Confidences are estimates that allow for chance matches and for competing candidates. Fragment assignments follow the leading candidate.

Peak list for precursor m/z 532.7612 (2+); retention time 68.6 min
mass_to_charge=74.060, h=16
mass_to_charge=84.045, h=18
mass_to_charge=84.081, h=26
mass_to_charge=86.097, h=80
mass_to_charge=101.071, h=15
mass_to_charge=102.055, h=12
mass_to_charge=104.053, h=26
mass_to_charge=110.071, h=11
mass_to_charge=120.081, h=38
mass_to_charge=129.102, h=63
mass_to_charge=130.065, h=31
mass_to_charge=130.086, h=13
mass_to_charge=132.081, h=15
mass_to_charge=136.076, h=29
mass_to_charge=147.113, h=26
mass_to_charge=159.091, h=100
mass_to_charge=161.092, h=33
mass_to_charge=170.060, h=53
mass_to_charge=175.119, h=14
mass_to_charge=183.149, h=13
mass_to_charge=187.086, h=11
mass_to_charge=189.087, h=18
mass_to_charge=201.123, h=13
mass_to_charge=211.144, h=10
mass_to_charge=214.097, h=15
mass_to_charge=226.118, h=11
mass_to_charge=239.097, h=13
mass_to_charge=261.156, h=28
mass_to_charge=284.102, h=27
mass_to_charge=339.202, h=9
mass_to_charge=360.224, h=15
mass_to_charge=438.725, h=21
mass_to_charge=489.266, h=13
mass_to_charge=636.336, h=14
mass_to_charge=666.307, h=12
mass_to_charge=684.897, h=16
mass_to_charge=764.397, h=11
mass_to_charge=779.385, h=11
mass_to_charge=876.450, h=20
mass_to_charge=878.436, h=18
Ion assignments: 147.113 is y_1 | 261.156 is y_2 | 360.224 is y_3 | 489.266 is y_4 | 636.336 is y_5 | 764.397 is y_6 | 878.436 is y_7 | 129.102 is y_1-H2O | 130.086 is y_1-NH3 | 284.102 is b_2-NH3 | 84.045 is immonium E-H2O | 84.081 is immonium K-NH3 | 101.071 is immonium Q | 102.055 is immonium E | 120.081 is immonium F | 159.091 is immonium W
Suggested sequence: WNQFEVNK, 0.99
Mods: none
Calculated monoisotopic mass: 1063.5087 Da
Mass error: -0.8 ppm
Bond coverage: 7 of 7
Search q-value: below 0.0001
Residues whose order the peaks leave open: none

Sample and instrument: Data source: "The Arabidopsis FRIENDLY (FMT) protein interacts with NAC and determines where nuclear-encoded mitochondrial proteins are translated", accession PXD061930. Material from Arabidopsis thaliana was analysed. The study asks which proteins are near the Arabidopsis FRIENDLY (FMT) protein during translation, using TurboID proximity labelling. Seedlings expressing Turbo-FMT or the Turbo-YFP control were labelled with biotin, with or without prior cycloheximide to block translation. Biotinylated proteins were purified and identified by LC-MS/MS. Sample conditions: material: seedlings; time: 8 days growth, 6 h biotin labelling; medium: liquid medium; extract: streptavidin-purified biotinylated proteins, on-bead trypsin digest. Protein digestion was performed with trypsin. Acquired on Q Exactive Plus.